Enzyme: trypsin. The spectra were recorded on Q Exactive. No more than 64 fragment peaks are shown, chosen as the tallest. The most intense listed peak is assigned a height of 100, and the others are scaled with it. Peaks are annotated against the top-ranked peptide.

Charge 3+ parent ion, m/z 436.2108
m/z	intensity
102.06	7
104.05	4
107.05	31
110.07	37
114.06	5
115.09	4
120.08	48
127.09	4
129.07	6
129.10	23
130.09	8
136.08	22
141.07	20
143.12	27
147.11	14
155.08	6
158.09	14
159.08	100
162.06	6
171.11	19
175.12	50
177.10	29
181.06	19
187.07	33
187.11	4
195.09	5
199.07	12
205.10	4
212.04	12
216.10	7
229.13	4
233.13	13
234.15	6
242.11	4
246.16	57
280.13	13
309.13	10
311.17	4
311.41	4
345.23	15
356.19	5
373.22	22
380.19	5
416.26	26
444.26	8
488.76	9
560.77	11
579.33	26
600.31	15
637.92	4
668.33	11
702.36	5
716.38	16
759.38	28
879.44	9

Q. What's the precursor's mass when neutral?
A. M = (m/z − 1.00728) × 3 = 1305.611 Da.

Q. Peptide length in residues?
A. Residues: 11.

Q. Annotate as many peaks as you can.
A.
  159.08 a2
  175.12 y1
  110.07 imm. H
  187.07 b2
  579.33 y4
  416.26 y3
  136.08 imm. Y
  716.38 y5
  158.09 y1-NH3
  560.77 y9++
  488.76 y7++
  879.44 y6
  216.10 int. ASG
  242.11 int. SGP

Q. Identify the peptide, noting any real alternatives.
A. {"DASGPYHYQLR": "confident"}

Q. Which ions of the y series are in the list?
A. y1, y3, y4, y5, y6, y7 and y9.

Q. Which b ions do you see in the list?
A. b2.